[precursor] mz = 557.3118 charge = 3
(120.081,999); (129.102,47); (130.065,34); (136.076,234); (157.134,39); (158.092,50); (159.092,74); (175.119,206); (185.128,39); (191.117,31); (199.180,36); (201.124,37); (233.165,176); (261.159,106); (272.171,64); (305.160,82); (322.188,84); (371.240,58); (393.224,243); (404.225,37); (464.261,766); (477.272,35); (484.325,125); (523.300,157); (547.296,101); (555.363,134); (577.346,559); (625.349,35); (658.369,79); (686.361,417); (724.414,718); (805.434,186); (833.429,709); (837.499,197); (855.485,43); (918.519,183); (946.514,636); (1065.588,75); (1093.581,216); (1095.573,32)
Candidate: RPPTAYFLFLAAFR [near certain, 99%]
Monoisotopic mass: 1668.9140 Da; Precursor mass error: -0.3 ppm; Bond coverage: 9 of 13; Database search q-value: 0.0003; Source protein: HMG box domain-containing protein (NEMVEDRAFT_v1g185184, A7S3C7); Position in protein: 147-160
What each peak is:
(120.081,999) (immonium F); (129.102,47) (?); (130.065,34) (?); (136.076,234) (immonium Y); (157.134,39) (int LA-CO); (158.092,50) (y1-NH3); (159.092,74) (?); (175.119,206) (y1); (185.128,39) (int LA); (191.117,31) (?); (199.180,36) (?); (201.124,37) (?); (233.165,176) (int FL-CO); (261.159,106) (int FL); (272.171,64) (?); (305.160,82) (y2-NH3); (322.188,84) (y2); (371.240,58) (?); (393.224,243) (y3); (404.225,37) (?); (464.261,766) (y4); (477.272,35) (?); (484.325,125) (?); (523.300,157) (b5); (547.296,101) (b9++); (555.363,134) (?); (577.346,559) (y5); (625.349,35) (?); (658.369,79) (a6); (686.361,417) (b6); (724.414,718) (y6); (805.434,186) (a7); (833.429,709) (b7); (837.499,197) (y7); (855.485,43) (?); (918.519,183) (a8); (946.514,636) (b8); (1065.588,75) (a9); (1093.581,216) (b9); (1095.573,32) (?)

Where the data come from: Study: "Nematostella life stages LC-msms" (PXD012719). The sample under study is from Nematostella vectensis. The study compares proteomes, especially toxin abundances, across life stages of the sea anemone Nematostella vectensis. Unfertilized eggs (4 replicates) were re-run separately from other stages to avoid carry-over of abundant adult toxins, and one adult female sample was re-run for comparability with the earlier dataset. Digestion protease: trypsin. MS used: Q Exactive. Fragments with a clear isotope pattern were recalculated as singly charged ions.